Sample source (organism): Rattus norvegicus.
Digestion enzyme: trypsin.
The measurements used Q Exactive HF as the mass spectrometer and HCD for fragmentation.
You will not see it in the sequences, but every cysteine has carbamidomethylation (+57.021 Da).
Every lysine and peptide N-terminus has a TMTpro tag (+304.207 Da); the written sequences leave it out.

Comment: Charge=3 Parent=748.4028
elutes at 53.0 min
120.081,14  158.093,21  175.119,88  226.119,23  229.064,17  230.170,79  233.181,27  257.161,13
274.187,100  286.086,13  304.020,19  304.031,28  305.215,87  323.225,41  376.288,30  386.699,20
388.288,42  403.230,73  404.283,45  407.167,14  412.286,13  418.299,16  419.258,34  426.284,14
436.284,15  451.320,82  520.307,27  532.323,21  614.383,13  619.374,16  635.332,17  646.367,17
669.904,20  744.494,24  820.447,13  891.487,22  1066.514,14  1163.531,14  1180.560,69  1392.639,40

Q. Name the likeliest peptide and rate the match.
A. NKPDNGGFTSVDEVR
Match probability: 0.99
Not ruled out: none

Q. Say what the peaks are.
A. 274.187 = y2, 175.119 = y1, 305.215 = tag ion, 403.230 = y3, 1180.560 = y11, 1392.639 = y13, 419.258 = b1, 158.093 = y1-NH3, 532.323 = b4++, 646.367 = b7++, 120.081 = imm(F), 426.284 = b2++, 1066.514 = y10, 1163.531 = y11-NH3, 257.161 = y2-NH3